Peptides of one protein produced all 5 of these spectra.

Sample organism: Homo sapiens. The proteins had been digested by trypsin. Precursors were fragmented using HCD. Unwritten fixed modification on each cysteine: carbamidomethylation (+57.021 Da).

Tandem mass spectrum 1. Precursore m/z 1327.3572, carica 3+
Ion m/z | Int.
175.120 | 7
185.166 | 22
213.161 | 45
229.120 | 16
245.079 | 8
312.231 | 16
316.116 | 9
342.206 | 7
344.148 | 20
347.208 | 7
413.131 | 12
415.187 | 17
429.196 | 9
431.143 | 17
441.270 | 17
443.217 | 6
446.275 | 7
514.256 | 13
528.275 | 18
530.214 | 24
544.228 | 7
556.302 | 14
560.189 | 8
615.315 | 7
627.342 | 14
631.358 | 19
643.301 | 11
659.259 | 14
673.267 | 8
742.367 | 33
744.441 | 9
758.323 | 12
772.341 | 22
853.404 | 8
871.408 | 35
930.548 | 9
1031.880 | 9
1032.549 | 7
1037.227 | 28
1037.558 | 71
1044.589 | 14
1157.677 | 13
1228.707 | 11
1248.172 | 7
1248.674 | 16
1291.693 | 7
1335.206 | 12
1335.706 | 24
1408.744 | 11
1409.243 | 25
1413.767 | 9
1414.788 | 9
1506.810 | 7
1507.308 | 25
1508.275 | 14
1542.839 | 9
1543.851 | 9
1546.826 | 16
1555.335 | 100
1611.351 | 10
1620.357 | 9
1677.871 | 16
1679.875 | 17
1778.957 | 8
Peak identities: {"y29 2+": 1555.335, "b2": 213.161, "b8": 871.408, "b7": 742.367, "y26 2+ 13C": 1409.243, "y25 2+ 13C": 1335.706, "a2": 185.166, "VED internal": 344.148, "y6": 631.358, "EDAD internal": 431.143, "b4": 441.270, "y16": 1679.875, "VEDA internal": 415.187, "y23 2+ 13C": 1248.674, "b3": 312.231, "VE internal": 229.120, "y29-NH3 2+": 1546.826, "b5": 556.302, "y10": 1044.589, "b6": 627.342, "y11": 1157.677, "y25 2+": 1335.206, "y12": 1228.707, "y26 2+": 1408.744, "y30-NH3 2+": 1611.351, "y15 13C": 1543.851, "EDA internal": 316.116, "y9": 930.548, "y7": 744.441, "y15": 1542.839, "b8-H2O": 853.404, "ED internal": 245.079, "y17": 1778.957, "LEV internal": 342.206, "y4": 446.275, "PPVFSS internal": 615.315, "y23 2+": 1248.172, "y1": 175.120, "y24 2+": 1291.693, "y3": 347.208, "y28 2+": 1506.810, "VVED internal": 443.217}
Peptide matches:
1. IVVEDADEPPVFSSPTYLLEVHENAALNSVIGQVTAR, near certain, 99%

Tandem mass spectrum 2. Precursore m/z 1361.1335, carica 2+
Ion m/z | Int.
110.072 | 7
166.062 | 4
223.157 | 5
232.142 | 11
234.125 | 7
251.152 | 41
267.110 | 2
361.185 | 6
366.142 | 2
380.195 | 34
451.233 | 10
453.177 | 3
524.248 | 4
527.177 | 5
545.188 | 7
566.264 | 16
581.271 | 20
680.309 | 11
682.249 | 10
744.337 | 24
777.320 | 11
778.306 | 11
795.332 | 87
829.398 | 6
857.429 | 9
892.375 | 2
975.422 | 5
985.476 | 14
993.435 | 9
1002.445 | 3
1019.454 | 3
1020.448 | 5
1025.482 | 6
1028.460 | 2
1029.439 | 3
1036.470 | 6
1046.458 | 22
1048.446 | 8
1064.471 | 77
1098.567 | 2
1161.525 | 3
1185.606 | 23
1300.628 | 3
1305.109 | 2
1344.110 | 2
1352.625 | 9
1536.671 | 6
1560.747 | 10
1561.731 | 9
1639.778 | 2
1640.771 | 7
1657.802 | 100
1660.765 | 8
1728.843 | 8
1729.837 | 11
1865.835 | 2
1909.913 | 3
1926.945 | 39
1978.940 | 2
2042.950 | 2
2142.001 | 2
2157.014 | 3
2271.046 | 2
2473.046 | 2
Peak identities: {"y14": 1657.802, "b7": 795.332, "b10": 1064.471, "b2": 251.152, "y17": 1926.945, "b3": 380.195, "y6": 744.337, "y10": 1185.606, "b10-H2O": 1046.458, "y5": 581.271, "b5": 566.264, "y8": 985.476, "b7-NH3": 778.306, "b6": 680.309, "y15 13C": 1729.837, "y2": 232.142, "b7-H2O": 777.320, "b4": 451.233, "y13": 1560.747, "b9": 993.435, "prec-NH3 2+": 1352.625, "y7": 857.429, "y15": 1728.843, "y14-NH3": 1640.771, "imm(H)": 110.072, "y14 2+": 829.398, "y3": 361.185, "b14": 1536.671, "b9-H2O": 975.422, "a2": 223.157, "y4": 524.248, "HEAD internal": 453.177, "y11": 1300.628, "y17-NH3": 1909.913, "b11": 1161.525, "y14-H2O": 1639.778, "HE internal": 267.110, "y9": 1098.567, "y20": 2271.046, "b8": 892.375}
Peptide matches:
1. LHEADNDPTAPPYDSIQIYGYEGR, near certain, 99%

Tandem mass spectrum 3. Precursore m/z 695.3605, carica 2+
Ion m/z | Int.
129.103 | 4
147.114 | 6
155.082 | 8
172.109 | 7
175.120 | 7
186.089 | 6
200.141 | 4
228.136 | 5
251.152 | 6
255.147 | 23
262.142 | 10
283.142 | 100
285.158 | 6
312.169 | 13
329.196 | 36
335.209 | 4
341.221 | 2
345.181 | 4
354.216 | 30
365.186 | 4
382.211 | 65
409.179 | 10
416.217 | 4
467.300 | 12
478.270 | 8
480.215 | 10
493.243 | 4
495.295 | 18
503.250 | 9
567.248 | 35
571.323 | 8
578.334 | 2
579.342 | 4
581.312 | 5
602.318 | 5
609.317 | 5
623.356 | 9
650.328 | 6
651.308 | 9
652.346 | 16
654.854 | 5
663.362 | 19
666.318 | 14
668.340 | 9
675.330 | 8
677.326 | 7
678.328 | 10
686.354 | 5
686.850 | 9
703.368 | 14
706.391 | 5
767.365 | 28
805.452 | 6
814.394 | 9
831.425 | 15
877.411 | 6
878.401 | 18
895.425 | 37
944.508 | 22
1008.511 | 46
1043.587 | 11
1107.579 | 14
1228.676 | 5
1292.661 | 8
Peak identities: {"b3": 283.142, "b4": 382.211, "y9": 1008.511, "y8": 895.425, "y5": 567.248, "a4": 354.216, "y7": 767.365, "a3": 255.147, "y9-CH4SO": 944.508, "prec-CH4SO 2+": 663.362, "y8-NH3": 878.401, "b5": 495.295, "y8-CH4SO": 831.425, "y10": 1107.579, "y7-CH4SO": 703.368, "y6": 666.318, "a5": 467.300, "y10-CH4SO": 1043.587, "y3": 409.179, "y4": 480.215, "y2": 262.142, "y5-CH4SO": 503.250, "prec-NH3 2+": 686.850, "b6": 623.356, "b2": 155.082, "y12": 1292.661, "b5-NH3": 478.270, "y1": 147.114, "GQV internal": 285.158, "GQ internal": 186.089, "y8-H2O": 877.411, "QV internal": 228.136, "y6-CH4SO": 602.318, "prec-H2O 2+": 686.354, "y11-H2O 2+": 609.317, "b7-H2O": 706.391, "b4-NH3": 365.186, "y4-CH4SO": 416.217, "y1-H2O": 129.103, "y3-CH4SO": 345.181, "QV-CO internal": 200.141, "QVI internal": 341.221}
Peptide matches:
1. PGQVIQTVSAM(ox)DK, near certain, 99%

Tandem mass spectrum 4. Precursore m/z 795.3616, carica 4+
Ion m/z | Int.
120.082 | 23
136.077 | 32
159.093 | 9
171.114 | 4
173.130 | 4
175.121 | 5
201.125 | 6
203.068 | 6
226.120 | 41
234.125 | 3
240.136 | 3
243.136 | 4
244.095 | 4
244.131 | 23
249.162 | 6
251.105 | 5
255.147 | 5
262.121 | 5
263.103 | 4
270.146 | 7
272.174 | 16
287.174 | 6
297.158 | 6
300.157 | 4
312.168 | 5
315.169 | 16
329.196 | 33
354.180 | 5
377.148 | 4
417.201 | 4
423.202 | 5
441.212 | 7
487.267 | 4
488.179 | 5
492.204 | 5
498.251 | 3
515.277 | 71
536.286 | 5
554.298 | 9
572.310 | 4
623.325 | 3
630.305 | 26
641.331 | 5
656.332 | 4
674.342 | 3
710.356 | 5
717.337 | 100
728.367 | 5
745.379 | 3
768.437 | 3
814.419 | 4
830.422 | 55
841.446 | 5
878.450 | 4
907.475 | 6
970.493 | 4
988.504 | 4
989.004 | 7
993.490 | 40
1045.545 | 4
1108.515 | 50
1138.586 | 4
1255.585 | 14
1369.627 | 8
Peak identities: {"y6": 717.337, "y4": 515.277, "y7": 830.422, "y9": 1108.515, "b3-H2O": 226.120, "y8": 993.490, "y3": 329.196, "imm(Y)": 136.077, "y5": 630.305, "imm(F)": 120.082, "b3": 244.131, "y2": 272.174, "b4": 315.169, "y10": 1255.585, "b7-H2O": 554.298, "imm(W)": 159.093, "y11": 1369.627, "b6-H2O": 441.212, "SD internal": 203.068, "a4": 287.174, "SL internal": 201.125, "b4-H2O": 297.158, "b10-H2O": 841.446, "b8-H2O": 641.331, "y3-NH3": 312.168, "b9-H2O": 728.367, "y1": 175.121, "NF internal": 262.121, "y2-NH3": 255.147, "b5-H2O": 354.180, "SSLE internal": 417.201, "NFD internal": 377.148, "b7": 572.310, "VA internal": 171.114, "SL-CO internal": 173.130, "DQ internal": 244.095, "b11": 988.504, "LE internal": 243.136, "b11-H2O": 970.493, "FD internal": 263.103, "NF-CO internal": 234.125, "y4-NH3": 498.251}
Peptide matches:
1. GSVAGSLSSLESTTSDSDQNFDYLSDWGPR, near certain, 99%

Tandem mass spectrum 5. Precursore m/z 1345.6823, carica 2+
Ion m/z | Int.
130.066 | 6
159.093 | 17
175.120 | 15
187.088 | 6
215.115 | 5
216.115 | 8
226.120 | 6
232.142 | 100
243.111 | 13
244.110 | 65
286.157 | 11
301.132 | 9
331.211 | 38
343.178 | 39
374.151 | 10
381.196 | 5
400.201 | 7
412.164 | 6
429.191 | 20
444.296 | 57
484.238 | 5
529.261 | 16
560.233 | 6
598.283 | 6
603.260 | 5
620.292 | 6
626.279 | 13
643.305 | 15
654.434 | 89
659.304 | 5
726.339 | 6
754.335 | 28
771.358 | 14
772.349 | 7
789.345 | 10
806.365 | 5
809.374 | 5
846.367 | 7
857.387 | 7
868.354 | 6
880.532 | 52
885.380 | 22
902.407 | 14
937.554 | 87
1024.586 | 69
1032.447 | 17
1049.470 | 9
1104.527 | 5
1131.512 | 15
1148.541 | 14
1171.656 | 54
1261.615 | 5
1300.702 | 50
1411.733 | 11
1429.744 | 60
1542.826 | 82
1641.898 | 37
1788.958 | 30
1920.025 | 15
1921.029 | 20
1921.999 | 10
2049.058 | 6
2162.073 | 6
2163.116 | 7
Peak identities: {"y2": 232.142, "y6": 654.434, "y9": 937.554, "y14": 1542.826, "y10": 1024.586, "b2": 244.110, "y13": 1429.744, "y4": 444.296, "y11": 1171.656, "y8": 880.532, "y12": 1300.702, "b3": 343.178, "y3": 331.211, "y15": 1641.898, "y16": 1788.958, "b6-NH3": 754.335, "b7-NH3": 885.380, "WNQ internal": 429.191, "y17 13C": 1921.029, "imm(W)": 159.093, "b8-NH3": 1032.447, "b4": 529.261, "b9-NH3": 1131.512, "y17": 1920.025, "b5": 643.305, "y1": 175.120, "b6": 771.358, "b7": 902.407, "b9": 1148.541, "NQ internal": 243.111, "b5-NH3": 626.279, "y13-H2O": 1411.733, "WV internal": 286.157, "NQM internal": 374.151, "WN internal": 301.132, "b8": 1049.470, "a2": 216.115, "VWN internal": 400.201, "WNQM internal": 560.233, "b10": 1261.615, "y2-NH3": 215.115}
Peptide matches:
1. GWVWNQMFVLEEFSGPEPILVGR, near certain, 99%

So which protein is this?
Cadherin-8 (CDH8, P55286).

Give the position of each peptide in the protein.
GWVWNQMFVLEEFSGPEPILVGR (62-84), IVVEDADEPPVFSSPTYLLEVHENAALNSVIGQVTAR (380-416), PGQVIQTVSAMDK (510-522), LHEADNDPTAPPYDSIQIYGYEGR (729-752), GSVAGSLSSLESTTSDSDQNFDYLSDWGPR (753-782).

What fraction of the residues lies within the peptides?
They account for 127 of the protein's 799 residues (16%).